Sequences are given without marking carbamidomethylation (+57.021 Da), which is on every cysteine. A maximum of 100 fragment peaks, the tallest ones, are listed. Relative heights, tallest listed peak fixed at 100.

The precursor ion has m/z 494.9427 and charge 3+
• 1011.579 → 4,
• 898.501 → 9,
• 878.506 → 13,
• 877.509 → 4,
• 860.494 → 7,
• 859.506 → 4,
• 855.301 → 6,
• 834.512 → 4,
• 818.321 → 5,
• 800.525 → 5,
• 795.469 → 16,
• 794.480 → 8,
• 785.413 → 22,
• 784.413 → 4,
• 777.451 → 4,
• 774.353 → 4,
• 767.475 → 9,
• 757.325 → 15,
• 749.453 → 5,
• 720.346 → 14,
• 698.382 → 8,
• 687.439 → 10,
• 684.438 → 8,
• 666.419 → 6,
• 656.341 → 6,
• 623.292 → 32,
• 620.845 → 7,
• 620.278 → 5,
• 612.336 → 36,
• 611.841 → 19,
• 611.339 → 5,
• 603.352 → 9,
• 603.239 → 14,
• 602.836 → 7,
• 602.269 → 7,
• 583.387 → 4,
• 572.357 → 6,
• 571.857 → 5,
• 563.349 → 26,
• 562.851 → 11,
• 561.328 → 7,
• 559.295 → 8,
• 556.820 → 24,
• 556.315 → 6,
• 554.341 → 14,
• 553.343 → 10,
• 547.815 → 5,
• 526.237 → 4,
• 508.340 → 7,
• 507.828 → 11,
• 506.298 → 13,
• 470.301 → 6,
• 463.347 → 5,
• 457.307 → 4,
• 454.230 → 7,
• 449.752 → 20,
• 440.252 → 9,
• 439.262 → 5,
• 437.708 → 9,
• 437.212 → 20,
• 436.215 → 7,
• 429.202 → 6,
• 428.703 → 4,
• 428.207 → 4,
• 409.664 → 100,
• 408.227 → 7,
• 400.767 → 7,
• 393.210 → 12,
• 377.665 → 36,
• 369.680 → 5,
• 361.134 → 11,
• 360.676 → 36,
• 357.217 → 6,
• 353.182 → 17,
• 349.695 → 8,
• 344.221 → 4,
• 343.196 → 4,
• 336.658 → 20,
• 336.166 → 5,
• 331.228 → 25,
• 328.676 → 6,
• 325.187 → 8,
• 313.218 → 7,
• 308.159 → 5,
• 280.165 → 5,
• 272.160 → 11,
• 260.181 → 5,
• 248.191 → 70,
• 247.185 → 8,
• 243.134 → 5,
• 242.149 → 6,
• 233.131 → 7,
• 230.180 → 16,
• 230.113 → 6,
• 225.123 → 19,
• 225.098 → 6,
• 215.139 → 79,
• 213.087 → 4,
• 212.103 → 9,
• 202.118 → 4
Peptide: EIQTLLSHK[+4.0251]T[+79.9663]PK[+4.0251]
How sure: high
PTMs: a SILAC label on K9, phosphorylation on T10 and a SILAC label on K12; Molecular formula: C62H100[2H]8N17O22P; Protein match: Nucleolar protein 14 (NOP14, P78316); Location: 227-238; Precursor neutral mass: 1481.806 Da; Order taken from the database: E1-I2, P11-K12
Fragment matches:
* 202.118 = internal-QT-CO
* 212.103 = internal-QT-H2O
* 215.139 = a2
* 225.098 = internal-SH
* 225.123 = b2-H2O
* 230.113 = internal-QT
* 230.180 = y2-H2O
* 242.149 = internal-IQ
* 243.134 = b2
* 248.191 = y2
* 272.160 = y4-H2O 2+
* 331.228 = y3-H3PO4
* 343.196 = a3
* 344.221 = y6-H3PO4 2+
* 349.695 = y5 2+
* 353.182 = b3-H2O
* 357.217 = internal-SHK[+4.0251]
* 393.210 = y6 2+
* 400.767 = y7-H3PO4 2+
* 429.202 = y3
* 449.752 = y7 2+
* 454.230 = b4-H2O
* 457.307 = y8-H3PO4 2+
* 463.347 = y4-H3PO4
* 470.301 = internal-LSHK[+4.0251]
* 506.298 = y8 2+
* 507.828 = y9-H3PO4 2+
* 547.815 = y9-H2O 2+
* 556.820 = y9 2+
* 561.328 = y4
* 571.857 = y10-H3PO4 2+
* 572.357 = y10-H3PO4 2+ M+1
* 611.841 = y10-H2O 2+
* 612.336 = y10-NH3 2+
* 620.845 = y10 2+
* 687.439 = y6-H3PO4
* 698.382 = y5
* 785.413 = y6
* 800.525 = y7-H3PO4
* 898.501 = y7
* 1011.579 = y8

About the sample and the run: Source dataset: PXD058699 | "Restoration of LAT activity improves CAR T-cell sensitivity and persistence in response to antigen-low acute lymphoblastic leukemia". Taxon: Homo sapiens. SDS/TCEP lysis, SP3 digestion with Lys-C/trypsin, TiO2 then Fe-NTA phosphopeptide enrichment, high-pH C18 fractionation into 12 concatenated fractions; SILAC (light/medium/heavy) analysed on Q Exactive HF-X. Sample details: strain: Jurkat (CD22BBz CAR clone) co-incubated with NALM6; material: cells; time: 15 min co-incubation; extract: phosphopeptides (TiO2 and Fe-NTA enrichment); fraction: high pH fraction 5. Digestion enzyme: trypsin. Peptides were fragmented with HCD and the spectra were recorded on Q Exactive HF-X.